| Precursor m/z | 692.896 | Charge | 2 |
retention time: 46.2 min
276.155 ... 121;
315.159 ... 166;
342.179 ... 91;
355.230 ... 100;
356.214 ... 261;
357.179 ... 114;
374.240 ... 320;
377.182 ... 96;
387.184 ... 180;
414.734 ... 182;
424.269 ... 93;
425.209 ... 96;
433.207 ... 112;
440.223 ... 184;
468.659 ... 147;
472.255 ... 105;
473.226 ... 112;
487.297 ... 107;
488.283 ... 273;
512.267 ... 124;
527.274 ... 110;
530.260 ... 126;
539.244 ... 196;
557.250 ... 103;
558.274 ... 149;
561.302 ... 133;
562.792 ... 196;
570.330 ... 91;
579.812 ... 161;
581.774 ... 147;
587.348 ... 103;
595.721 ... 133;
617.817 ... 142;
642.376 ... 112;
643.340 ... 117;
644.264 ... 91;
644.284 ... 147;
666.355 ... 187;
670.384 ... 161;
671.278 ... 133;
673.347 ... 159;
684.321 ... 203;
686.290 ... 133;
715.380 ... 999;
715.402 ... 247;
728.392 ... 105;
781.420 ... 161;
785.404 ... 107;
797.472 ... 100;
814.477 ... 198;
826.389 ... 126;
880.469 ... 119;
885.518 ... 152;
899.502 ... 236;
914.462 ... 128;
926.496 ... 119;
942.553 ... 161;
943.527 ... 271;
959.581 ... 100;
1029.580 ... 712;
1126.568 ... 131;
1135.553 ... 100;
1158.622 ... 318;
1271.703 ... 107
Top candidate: LIESGAVQVNNLK - very strong
Elemental formula: C60H105N17O20
Share of listed intensity explained: 33%
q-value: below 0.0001
Taxon: Flavobacterium johnsoniae
Order not shown by the fragments: N11-K13
Peak assignments: y3 374.24; y4 488.28; y5 587.35; y6 715.40; y7 814.48; y8 885.52; y9 942.55; y10 1029.58; y11 1158.62; y11²⁺ 579.81; y12 1271.70; b3 356.21; b7 670.38; y5-NH3 570.33; b8-NH3 781.42; b9-NH3 880.47; internal QVN 342.18

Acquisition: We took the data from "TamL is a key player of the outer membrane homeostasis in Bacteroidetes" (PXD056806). The biological source of the sample is Flavobacterium johnsoniae. Sample details: medium: CYE medium. Digested with trypsin. For these measurements the instrument was timsTOF Pro.